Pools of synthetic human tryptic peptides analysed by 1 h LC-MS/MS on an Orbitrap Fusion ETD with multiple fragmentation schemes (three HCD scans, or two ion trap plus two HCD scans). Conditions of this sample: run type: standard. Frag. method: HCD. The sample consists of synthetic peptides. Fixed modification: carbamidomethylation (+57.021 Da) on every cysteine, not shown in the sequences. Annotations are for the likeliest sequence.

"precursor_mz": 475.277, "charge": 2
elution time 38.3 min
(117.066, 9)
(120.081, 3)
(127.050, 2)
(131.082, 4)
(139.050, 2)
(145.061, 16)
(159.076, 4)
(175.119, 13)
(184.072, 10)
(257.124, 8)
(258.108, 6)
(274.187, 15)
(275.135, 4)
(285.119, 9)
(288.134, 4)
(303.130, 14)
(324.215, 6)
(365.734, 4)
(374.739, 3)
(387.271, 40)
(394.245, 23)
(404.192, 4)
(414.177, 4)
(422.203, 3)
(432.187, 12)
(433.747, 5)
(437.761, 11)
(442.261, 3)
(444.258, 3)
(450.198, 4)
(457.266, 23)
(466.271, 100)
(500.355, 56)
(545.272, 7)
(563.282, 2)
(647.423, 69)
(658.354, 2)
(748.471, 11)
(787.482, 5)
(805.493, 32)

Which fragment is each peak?
175.119 is y1 +R, 274.187 is y2 +V, 387.271 is y3 +L, 500.355 is y4 +I, 647.423 is y5 +F, 324.215 is y5²⁺, 748.471 is y6 +T, 374.739 is y6²⁺, 805.493 is y7 +G, 145.061 is b2 +GS, 303.130 is b4 +GT, 450.198 is b5 +F, 563.282 is b6 +I, 365.734 is y6-H2O²⁺, 787.482 is y7-H2O, 394.245 is y7-H2O²⁺, 437.761 is y8-H2O²⁺, 127.050 is b2-H2O, 184.072 is b3-H2O, 285.119 is b4-H2O, 432.187 is b5-H2O, 545.272 is b6-H2O, 658.354 is b7-H2O, 117.066 is a2, 275.135 is a4, 422.203 is a5, 466.271 is precursor-H2O²⁺, 131.082 is int(GT-CO), 159.076 is int(GT), 120.081 is F immonium

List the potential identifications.
GSGTFILVR
Confidence in the match: 0.99

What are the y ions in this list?
y1, y2, y3, y4, y5, y6 and y7.